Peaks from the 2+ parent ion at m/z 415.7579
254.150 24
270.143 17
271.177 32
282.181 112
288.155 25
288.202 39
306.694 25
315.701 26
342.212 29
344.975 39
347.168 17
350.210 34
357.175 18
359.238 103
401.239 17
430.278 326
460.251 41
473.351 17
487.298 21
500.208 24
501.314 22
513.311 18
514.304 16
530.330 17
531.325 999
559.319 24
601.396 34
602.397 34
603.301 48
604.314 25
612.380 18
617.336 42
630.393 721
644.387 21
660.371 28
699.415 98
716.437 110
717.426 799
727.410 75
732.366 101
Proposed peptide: LSVTAAIR, secure
Modifications: none | Molecular formula: C36H67N11O11 | Theoretical neutral mass: 829.5022 Da | Precursor error: -1.1 ppm | Cleavages seen: 6 of 7 | Source protein: Ribosomal protein S1 family protein (MXAN_3559, Q1D6H1) | Order not shown by the fragments: I7-R8
Peaks accounted for:
* 288.202 = y2
* 359.238 = y3
* 430.278 = y4
* 531.325 = y5
* 630.393 = y6
* 315.701 = y6 2+
* 717.426 = y7
* 401.239 = b4
* 271.177 = y2-NH3
* 342.212 = y3-NH3
* 513.311 = y5-H2O
* 612.380 = y6-H2O
* 306.694 = y6-H2O 2+
* 699.415 = y7-H2O
* 350.210 = y7-H2O 2+
* 282.181 = b3-H2O
* 270.143 = internal SVT-H2O
* 288.155 = internal SVT

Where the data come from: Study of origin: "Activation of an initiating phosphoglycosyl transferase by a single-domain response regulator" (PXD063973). Biological source: Myxococcus xanthus DK 1622. The sample: strain: DK1622 background; material: cells. Protease: trypsin. Run on Orbitrap Exploris 480, fragmented with HCD.